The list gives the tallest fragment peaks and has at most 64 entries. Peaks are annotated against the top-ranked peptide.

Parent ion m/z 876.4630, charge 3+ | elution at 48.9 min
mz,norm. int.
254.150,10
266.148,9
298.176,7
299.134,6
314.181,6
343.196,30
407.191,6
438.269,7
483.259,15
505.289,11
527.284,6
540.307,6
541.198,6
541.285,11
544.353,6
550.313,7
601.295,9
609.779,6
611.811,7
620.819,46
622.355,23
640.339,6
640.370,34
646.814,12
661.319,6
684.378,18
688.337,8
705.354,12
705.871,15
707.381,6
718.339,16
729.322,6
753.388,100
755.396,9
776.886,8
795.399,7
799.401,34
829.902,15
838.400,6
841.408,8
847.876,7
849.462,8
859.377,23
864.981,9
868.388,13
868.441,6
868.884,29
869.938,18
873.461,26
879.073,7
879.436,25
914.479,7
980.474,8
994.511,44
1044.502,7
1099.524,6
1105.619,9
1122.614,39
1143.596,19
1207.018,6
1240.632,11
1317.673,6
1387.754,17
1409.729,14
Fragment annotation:
mz,ion
314.181,y5^2
684.378,y6 +G
799.401,y7 +N[Deamidated]
1044.502,y10 +SSA
1143.596,y11 +V
1240.632,y12 +P
620.819,y12^2
753.388,y15^2 +PPA
994.511,y20^2
343.196,b4
527.284,b6 +PS
640.370,b7 +I
1122.614,b12
1387.754,b15 +PPA
611.811,y12-H2O^2
254.150,b3-H2O
622.355,b7-H2O
266.148,PPA internal
298.176,PSI internal
483.259,PVTGQ internal
Putative peptide: ATVAPSIPVTGQPPAPVSSAN[Deamidated]GPIQNR 45% / ATVAPSLPVTGQPPAPVSSAN[Deamidated]GPIQNR 45%
The I/L forms fit the peaks equally well.
Precursor neutral mass: 2626.367 Da

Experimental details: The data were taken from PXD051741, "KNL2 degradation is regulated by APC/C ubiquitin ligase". The origin of the sample is Arabidopsis thaliana. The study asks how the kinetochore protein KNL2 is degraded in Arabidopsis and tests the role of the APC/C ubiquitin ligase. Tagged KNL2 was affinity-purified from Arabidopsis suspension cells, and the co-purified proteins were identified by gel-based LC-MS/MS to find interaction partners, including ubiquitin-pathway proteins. The sample: extract: IgG bead affinity purification, in-gel tryptic digest. The digestion used trypsin. Tandem mass spectra were obtained on maXis.